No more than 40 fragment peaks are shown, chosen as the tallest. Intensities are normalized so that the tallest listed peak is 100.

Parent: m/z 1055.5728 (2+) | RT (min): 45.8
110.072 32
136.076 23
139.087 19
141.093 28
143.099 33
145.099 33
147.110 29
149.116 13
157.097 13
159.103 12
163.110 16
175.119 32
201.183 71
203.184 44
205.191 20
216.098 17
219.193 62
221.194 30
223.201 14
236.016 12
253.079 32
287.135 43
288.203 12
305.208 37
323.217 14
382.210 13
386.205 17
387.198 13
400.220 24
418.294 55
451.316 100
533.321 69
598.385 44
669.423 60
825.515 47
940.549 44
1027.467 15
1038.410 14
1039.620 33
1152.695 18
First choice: VTGGALEDSQLVDGVAFK(itraq8), probability 90%
Modified residues: an iTRAQ 8-plex tag on K18; Chemical formula: C86[13C]7H152N23[15N]O31; Calculated mass: 2109.1261 Da; Matched intensity: 34%; Protein match: T-complex protein 1 subunit eta (C7M84_008761, A0A3R7QAG0); Position in protein: 147-164
Ion assignments: 216.098 is int. TGG; 287.135 is int. TGGA; 386.205 is b5; 451.316 is y1; 598.385 is y2; 669.423 is y3; 825.515 is y5; 940.549 is y6; 1039.620 is y7; 1152.695 is y8

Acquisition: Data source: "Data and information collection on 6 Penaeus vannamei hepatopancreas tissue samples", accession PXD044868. This one is from Penaeus vannamei. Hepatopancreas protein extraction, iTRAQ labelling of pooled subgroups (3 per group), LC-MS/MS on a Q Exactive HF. The sample: material: hepatopancreas; treatment: white spot syndrome virus infection; time: 12 h post infection. Proteins were cut into peptides with trypsin. Instrument | Q Exactive HF.